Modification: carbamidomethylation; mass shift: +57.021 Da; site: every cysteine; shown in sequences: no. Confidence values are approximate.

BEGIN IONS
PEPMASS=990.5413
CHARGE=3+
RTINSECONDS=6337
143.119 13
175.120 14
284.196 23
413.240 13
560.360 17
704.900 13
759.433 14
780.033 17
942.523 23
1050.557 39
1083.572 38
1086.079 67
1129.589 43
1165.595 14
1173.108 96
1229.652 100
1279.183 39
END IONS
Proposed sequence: GLLEVLSSASEYAQIPIRPGEEEVVRK
Match confidence: fairly confident
PTMs: none
Calculated monoisotopic mass: 2968.5870 Da
Explained intensity: 83%
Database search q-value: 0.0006
Protein: RNA helicase (KK1_014450, A0A151SW63)
Residues: 1852-1878
Organism: Cajanus cajan
Measured neutral mass: 2968.602 Da
Residues whose order the peaks leave open: G1-L3, S10-E11, Y12-I15, P16-E21, E22-K27
Peak identities: 143.119 (a_2), 284.196 (b_3), 413.240 (b_4), 704.900 (y_12 2+), 759.433 (y_6), 942.523 (y_16 2+), 1050.557 (y_18 2+), 1086.079 (y_19 2+), 1129.589 (y_20 2+), 1173.108 (y_21 2+), 1229.652 (y_22 2+), 1279.183 (y_23 2+)

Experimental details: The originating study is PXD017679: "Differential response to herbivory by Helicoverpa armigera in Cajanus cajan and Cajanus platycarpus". Derived from Cajanus cajan. The sample: material: leaf. Proteolysis was carried out with trypsin. The peptides were measured on Q Exactive HF.